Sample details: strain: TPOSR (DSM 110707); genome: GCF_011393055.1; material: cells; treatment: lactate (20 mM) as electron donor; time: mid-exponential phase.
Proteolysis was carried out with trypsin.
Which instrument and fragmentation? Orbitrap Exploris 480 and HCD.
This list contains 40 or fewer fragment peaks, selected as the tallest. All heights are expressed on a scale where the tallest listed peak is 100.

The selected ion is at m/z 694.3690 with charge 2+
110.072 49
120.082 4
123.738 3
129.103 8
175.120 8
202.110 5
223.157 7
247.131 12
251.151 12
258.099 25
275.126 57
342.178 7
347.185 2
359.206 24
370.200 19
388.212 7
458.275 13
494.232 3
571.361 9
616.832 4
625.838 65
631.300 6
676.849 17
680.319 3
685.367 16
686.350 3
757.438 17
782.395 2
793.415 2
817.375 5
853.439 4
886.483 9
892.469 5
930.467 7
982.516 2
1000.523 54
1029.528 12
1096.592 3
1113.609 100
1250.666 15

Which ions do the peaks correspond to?
175.120 = y1 +R, 359.206 = y3 +PS, 458.275 = y4 +V, 571.361 = y5 +I, 757.438 = y6 +W, 886.483 = y7 +E, 1000.523 = y8 +N, 1113.609 = y9 +L, 1250.666 = y10 +H, 625.838 = y10++, 275.126 = b2 +HH, 388.212 = b3 +L, 631.300 = b5 +NE, 817.375 = b6 +W, 930.467 = b7 +I, 1029.528 = b8 +V, 342.178 = y3-NH3, 982.516 = y8-H2O, 1096.592 = y9-NH3, 616.832 = y10-H2O++, 370.200 = b3-H2O, 247.131 = a2, 685.367 = precursor-H2O++, 223.157 = HL-CO internal, 251.151 = HL internal, 110.072 = immonium H

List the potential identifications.
1) HHLNEWIVPSR | confident

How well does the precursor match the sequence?
The theoretical m/z is 694.3651, which gives an error of +5.6 ppm.

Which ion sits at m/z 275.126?
m/z 275.126 corresponds to b2, i.e. the first 2 residues (HH), charge 1+.

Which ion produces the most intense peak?
The identity of the m/z 1113.609 peak is y9: the last 9 residues (LNEWIVPSR), charge 1+.

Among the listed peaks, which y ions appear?
y1, y3, y4, y5, y6, y7, y8, y9 and y10.